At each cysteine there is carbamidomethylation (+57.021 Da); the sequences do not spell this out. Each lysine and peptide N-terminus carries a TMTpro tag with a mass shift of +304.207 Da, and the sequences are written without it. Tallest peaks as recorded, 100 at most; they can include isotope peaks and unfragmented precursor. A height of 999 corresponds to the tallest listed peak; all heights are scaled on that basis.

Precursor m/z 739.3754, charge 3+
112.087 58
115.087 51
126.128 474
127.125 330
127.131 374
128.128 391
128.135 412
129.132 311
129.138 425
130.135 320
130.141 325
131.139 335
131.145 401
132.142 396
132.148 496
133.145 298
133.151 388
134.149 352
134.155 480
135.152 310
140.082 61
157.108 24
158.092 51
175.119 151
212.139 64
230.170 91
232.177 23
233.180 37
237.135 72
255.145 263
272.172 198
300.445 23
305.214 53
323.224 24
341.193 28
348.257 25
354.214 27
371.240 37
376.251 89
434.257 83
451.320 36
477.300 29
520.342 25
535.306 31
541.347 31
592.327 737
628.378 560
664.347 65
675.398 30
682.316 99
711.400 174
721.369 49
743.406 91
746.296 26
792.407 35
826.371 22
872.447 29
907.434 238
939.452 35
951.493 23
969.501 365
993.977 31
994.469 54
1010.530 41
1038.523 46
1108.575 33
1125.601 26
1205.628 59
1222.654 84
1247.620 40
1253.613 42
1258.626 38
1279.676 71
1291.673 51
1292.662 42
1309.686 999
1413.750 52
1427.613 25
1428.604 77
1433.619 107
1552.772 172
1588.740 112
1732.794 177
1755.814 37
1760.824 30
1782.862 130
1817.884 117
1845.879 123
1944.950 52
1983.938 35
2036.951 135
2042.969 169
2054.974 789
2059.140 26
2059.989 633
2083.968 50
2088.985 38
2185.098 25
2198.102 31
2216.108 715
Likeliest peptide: ETEGADSPRPEDSGIVPR (prob. 99%)
Mods: only the fixed ones | Precursor mass error: +0.1 ppm | Intensity explained: 74% | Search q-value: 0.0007 | Source protein: RNA-binding protein 20 (RBM20, Q5T481) | Observed mass: 2215.104 Da | Order not fixed by the main ion series: none
Fragment matches:
112.087  immonium R-NH3
126.128  reporter
127.125  reporter
127.131  reporter
128.128  reporter
128.135  reporter
129.132  reporter
129.138  reporter
130.135  reporter
130.141  reporter
131.139  reporter
131.145  reporter
132.142  reporter
132.148  reporter
133.145  reporter
133.151  reporter
134.149  reporter
134.155  reporter
135.152  reporter
157.108  y(1)-H2O
158.092  y(1)-NH3
175.119  y(1)
255.145  y(2)-NH3
272.172  y(2)
305.214  whole tag
341.193  SPR internal
354.214  y(3)-NH3
371.240  y(3)
434.257  b(1)
535.306  b(2)
541.347  y(5)
628.378  y(6)
664.347  b(3)
682.316  PRPEDS internal
721.369  b(4)
743.406  y(7)
792.407  b(5)
872.447  y(8)
907.434  b(6)
951.493  y(9)-H2O
969.501  y(9)
994.469  b(7)
1108.575  y(10)-NH3
1125.601  y(10)
1205.628  y(11)-NH3
1222.654  y(11)
1247.620  b(9)
1291.673  y(12)-H2O
1309.686  y(12)
1552.772  y(15)
1588.740  b(12)
1732.794  b(14)
1782.862  y(17)
1817.884  a(15)
1845.879  b(15)
1944.950  b(16)
2216.108  precursor

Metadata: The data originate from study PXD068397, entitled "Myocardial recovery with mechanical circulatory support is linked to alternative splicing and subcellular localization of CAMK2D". The sample was obtained from Homo sapiens. Proteolysis was carried out with trypsin. Acquired on Q Exactive HF-X. Fragment m/z values are singly charged equivalents where a charge could be assigned, and as recorded otherwise.